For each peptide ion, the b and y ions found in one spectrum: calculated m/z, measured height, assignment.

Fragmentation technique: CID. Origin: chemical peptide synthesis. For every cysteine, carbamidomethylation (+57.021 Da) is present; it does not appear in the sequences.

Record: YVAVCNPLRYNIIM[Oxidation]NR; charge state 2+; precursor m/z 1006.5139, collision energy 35
289.162 ... 2 (y2)
334.176 ... 11 (b3)
433.245 ... 4 (b4)
436.197 ... 7 (y3)
537.282 ... 3 (b9(2+))
548.290 ... 5 (y8(2+))
549.281 ... 9 (y4)
593.275 ... 3 (b5)
604.832 ... 2 (y9(2+))
653.358 ... 12 (y10(2+))
662.365 ... 11 (y5)
675.835 ... 13 (b11(2+))
707.318 ... 7 (b6)
710.380 ... 16 (y11(2+))
732.377 ... 20 (b12(2+))
776.408 ... 20 (y6)
790.395 ... 12 (y12(2+))
804.371 ... 7 (b7)
862.437 ... 11 (b14(2+))
875.448 ... 47 (y14(2+))
917.455 ... 18 (b8)
919.458 ... 5 (b15(2+))
939.472 ... 100 (y7)
1073.556 ... 48 (b9)
1095.573 ... 4 (y8)
1208.657 ... 31 (y9)
1236.619 ... 14 (b10)
1305.710 ... 8 (y10)
1350.662 ... 22 (b11)
1419.753 ... 3 (y11)
1463.746 ... 55 (b12)
1576.830 ... 74 (b13)
1579.783 ... 1 (y12)
1723.866 ... 13 (b14)
1837.909 ... 19 (b15)
1848.957 ... 1 (y15)

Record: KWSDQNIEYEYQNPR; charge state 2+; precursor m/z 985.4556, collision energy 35
272.172 ... 1 (y2)
315.182 ... 3 (b2)
386.215 ... 8 (y3)
402.214 ... 2 (b3)
485.225 ... 1 (y7(2+))
501.238 ... 1 (b8(2+))
514.273 ... 9 (y4)
517.241 ... 30 (b4)
549.746 ... 1 (y8(2+))
606.288 ... 1 (y9(2+))
645.299 ... 3 (b5)
647.291 ... 1 (b10(2+))
663.310 ... 1 (y10(2+))
677.337 ... 55 (y5)
727.339 ... 3 (y11(2+))
759.342 ... 6 (b6)
784.852 ... 1 (y12(2+))
806.379 ... 38 (y6)
828.368 ... 3 (y13(2+))
849.873 ... 1 (b13(2+))
872.426 ... 22 (b7)
898.400 ... 1 (b14(2+))
921.408 ... 33 (y14(2+))
969.442 ... 64 (y7)
1001.469 ... 13 (b8)
1098.485 ... 100 (y8)
1164.532 ... 13 (b9)
1211.569 ... 34 (y9)
1293.575 ... 25 (b10)
1325.612 ... 38 (y10)
1453.671 ... 74 (y11)
1456.638 ... 9 (b11)
1568.698 ... 15 (y12)
1584.697 ... 10 (b12)
1655.730 ... 52 (y13)
1698.740 ... 15 (b13)
1795.792 ... 2 (b14)
1841.809 ... 10 (y14)

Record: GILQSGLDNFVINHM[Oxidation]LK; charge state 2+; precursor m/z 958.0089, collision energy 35
284.197 ... 3 (b3)
407.232 ... 13 (y3)
412.255 ... 4 (b4)
499.287 ... 8 (b5)
509.281 ... 2 (y8(2+))
544.291 ... 19 (y4)
556.309 ... 5 (b6)
566.303 ... 5 (y9(2+))
658.334 ... 57 (y5)
669.393 ... 13 (b7)
680.358 ... 7 (y11(2+))
708.869 ... 13 (y12(2+))
752.385 ... 29 (y13(2+))
771.418 ... 75 (y6)
784.420 ... 35 (b8)
816.414 ... 26 (y14(2+))
828.414 ... 13 (b15(2+))
870.487 ... 39 (y7)
872.956 ... 68 (y15(2+))
884.956 ... 19 (b16(2+))
898.463 ... 9 (b9)
929.498 ... 94 (y16(2+))
1017.555 ... 27 (y8)
1045.531 ... 12 (b10)
1131.598 ... 100 (y9)
1144.600 ... 23 (b11)
1246.625 ... 68 (y10)
1257.684 ... 24 (b12)
1359.709 ... 17 (y11)
1371.727 ... 11 (b13)
1416.730 ... 46 (y12)
1503.762 ... 51 (y13)
1508.786 ... 21 (b14)
1631.821 ... 4 (y14)
1655.821 ... 8 (b15)
1744.905 ... 1 (y15)
1768.905 ... 5 (b16)

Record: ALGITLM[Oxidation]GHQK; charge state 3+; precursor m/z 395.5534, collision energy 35
138.089 ... 1 (y2(2+))
147.113 ... 1 (y1)
185.128 ... 9 (b2)
235.130 ... 1 (y4(2+))
242.150 ... 1 (b3)
275.171 ... 1 (y2)
308.647 ... 1 (y5(2+))
355.234 ... 1 (b4)
365.189 ... 1 (y6(2+))
412.230 ... 1 (y3)
415.713 ... 3 (y7(2+))
456.282 ... 1 (b5)
469.252 ... 1 (y4)
472.255 ... 1 (y8(2+))
500.766 ... 100 (y9(2+))
519.774 ... 1 (b10(2+))
557.308 ... 3 (y10(2+))
569.366 ... 1 (b6)
616.287 ... 1 (y5)
716.401 ... 1 (b7)
729.371 ... 1 (y6)
830.419 ... 1 (y7)
943.503 ... 1 (y8)

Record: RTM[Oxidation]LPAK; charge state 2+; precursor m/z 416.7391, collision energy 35
147.113 ... 23 (y1)
214.647 ... 1 (y4(2+))
218.150 ... 8 (y2)
258.156 ... 4 (b2)
288.165 ... 6 (y5(2+))
308.168 ... 9 (b5(2+))
315.203 ... 44 (y3)
338.689 ... 57 (y6(2+))
343.686 ... 13 (b6(2+))
405.191 ... 50 (b3)
428.287 ... 5 (y4)
518.276 ... 49 (b4)
575.322 ... 5 (y5)
615.328 ... 7 (b5)
676.370 ... 5 (y6)
686.365 ... 100 (b6)

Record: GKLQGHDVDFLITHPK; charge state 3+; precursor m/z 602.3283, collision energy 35
186.124 ... 5 (b2)
191.116 ... 1 (y3(2+))
214.137 ... 1 (b4(2+))
244.166 ... 21 (y2)
298.182 ... 2 (y5(2+))
299.208 ... 3 (b3)
311.177 ... 3 (b6(2+))
354.724 ... 3 (y6(2+))
368.690 ... 15 (b7(2+))
381.224 ... 10 (y3)
418.225 ... 14 (b8(2+))
427.266 ... 3 (b4)
428.258 ... 14 (y7(2+))
475.738 ... 33 (b9(2+))
482.272 ... 47 (y4)
484.288 ... 5 (b5)
485.771 ... 4 (y8(2+))
535.306 ... 31 (y9(2+))
549.272 ... 44 (b10(2+))
592.819 ... 20 (y10(2+))
595.356 ... 93 (y5)
605.814 ... 4 (b11(2+))
621.347 ... 6 (b6)
661.349 ... 8 (y11(2+))
662.356 ... 51 (b12(2+))
689.859 ... 16 (y12(2+))
708.440 ... 50 (y6)
712.880 ... 16 (b13(2+))
736.374 ... 15 (b7)
753.889 ... 15 (y13(2+))
781.410 ... 51 (b14(2+))
810.431 ... 100 (y14(2+))
829.936 ... 2 (b15(2+))
835.442 ... 6 (b8)
855.509 ... 29 (y7)
874.478 ... 1 (y15(2+))
950.469 ... 15 (b9)
970.536 ... 25 (y8)
1069.604 ... 5 (y9)
1097.537 ... 6 (b10)
1184.631 ... 2 (y10)
1210.621 ... 3 (b11)
1321.690 ... 1 (y11)
1323.706 ... 1 (b12)
1378.711 ... 1 (y12)
1424.753 ... 2 (b13)

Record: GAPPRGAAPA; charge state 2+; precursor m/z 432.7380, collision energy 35
129.066 ... 1 (b2)
187.108 ... 9 (y2)
226.119 ... 1 (b3)
240.140 ... 1 (b5(2+))
258.145 ... 1 (y3)
268.651 ... 1 (b6(2+))
304.169 ... 1 (b7(2+))
323.171 ... 1 (b4)
329.182 ... 1 (y4)
339.688 ... 1 (b8(2+))
368.709 ... 100 (y8(2+))
386.203 ... 1 (y5)
388.214 ... 3 (b9(2+))
404.227 ... 1 (y9(2+))
479.272 ... 1 (b5)
536.294 ... 1 (b6)
542.305 ... 1 (y6)
607.331 ... 2 (b7)
639.357 ... 3 (y7)
678.368 ... 13 (b8)
736.410 ... 4 (y8)

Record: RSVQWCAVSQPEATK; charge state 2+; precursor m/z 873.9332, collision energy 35
248.160 ... 1 (y2)
319.198 ... 7 (y3)
343.209 ... 1 (b3)
430.230 ... 3 (y8(2+))
448.240 ... 2 (y4)
471.267 ... 5 (b4)
494.245 ... 2 (b8(2+))
537.761 ... 1 (b9(2+))
545.293 ... 41 (y5)
601.790 ... 1 (b10(2+))
650.317 ... 1 (b11(2+))
657.347 ... 8 (b5)
673.352 ... 2 (y6)
702.832 ... 1 (y12(2+))
714.838 ... 1 (b12(2+))
750.357 ... 2 (b13(2+))
752.367 ... 1 (y13(2+))
760.384 ... 23 (y7)
800.880 ... 4 (b14(2+))
817.377 ... 7 (b6)
859.452 ... 6 (y8)
888.414 ... 9 (b7)
930.489 ... 5 (y9)
987.483 ... 41 (b8)
1074.515 ... 14 (b9)
1090.520 ... 4 (y10)
1202.573 ... 100 (b10)
1276.599 ... 4 (y11)
1299.626 ... 1 (b11)
1404.658 ... 1 (y12)
1428.669 ... 17 (b12)
1499.706 ... 16 (b13)
1503.726 ... 1 (y13)
1590.758 ... 2 (y14)
1600.754 ... 7 (b14)

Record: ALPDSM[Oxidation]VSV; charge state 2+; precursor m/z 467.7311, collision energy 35
185.128 ... 37 (b2)
205.118 ... 58 (y2)
282.181 ... 4 (b3)
304.187 ... 30 (y3)
397.208 ... 11 (b4)
451.222 ... 31 (y4)
484.240 ... 11 (b5)
538.254 ... 9 (y5)
631.276 ... 44 (b6)
653.281 ... 2 (y6)
730.344 ... 96 (b7)
750.334 ... 100 (y7)
817.376 ... 93 (b8)
863.418 ... 1 (y8)

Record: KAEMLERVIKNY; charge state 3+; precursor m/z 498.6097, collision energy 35
165.095 ... 10 (b3(2+))
182.081 ... 34 (y1)
200.139 ... 3 (b2)
269.155 ... 2 (y4(2+))
287.157 ... 1 (b5(2+))
296.124 ... 10 (y2)
329.182 ... 4 (b3)
351.678 ... 4 (b6(2+))
396.740 ... 6 (y6(2+))
424.219 ... 9 (y3)
429.729 ... 7 (b7(2+))
460.222 ... 2 (b4)
461.261 ... 5 (y7(2+))
479.263 ... 13 (b8(2+))
517.803 ... 4 (y8(2+))
535.805 ... 15 (b9(2+))
537.303 ... 6 (y4)
573.307 ... 8 (b5)
583.324 ... 22 (y9(2+))
599.852 ... 25 (b10(2+))
636.372 ... 4 (y5)
647.845 ... 46 (y10(2+))
656.874 ... 100 (b11(2+))
683.363 ... 69 (y11(2+))
702.349 ... 5 (b6)
792.473 ... 2 (y6)
858.450 ... 1 (b7)
921.515 ... 1 (y7)
957.519 ... 1 (b8)
1034.599 ... 1 (y8)
1070.603 ... 6 (b9)
1165.640 ... 1 (y9)

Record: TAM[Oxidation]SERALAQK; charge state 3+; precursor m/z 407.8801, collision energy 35
138.089 ... 1 (y2(2+))
147.113 ... 1 (y1)
173.092 ... 8 (b2)
230.150 ... 1 (y4(2+))
265.668 ... 1 (y5(2+))
275.171 ... 1 (y2)
320.127 ... 1 (b3)
343.719 ... 1 (y6(2+))
346.208 ... 2 (y3)
382.174 ... 1 (b7(2+))
408.240 ... 1 (y7(2+))
438.716 ... 1 (b8(2+))
451.756 ... 18 (y8(2+))
459.293 ... 1 (y4)
474.234 ... 1 (b9(2+))
525.274 ... 100 (y9(2+))
530.330 ... 1 (y5)
536.202 ... 1 (b5)
538.264 ... 1 (b10(2+))
560.793 ... 16 (y10(2+))
686.431 ... 1 (y6)
692.303 ... 1 (b6)
763.340 ... 1 (b7)
815.473 ... 1 (y7)
876.424 ... 1 (b8)
947.461 ... 1 (b9)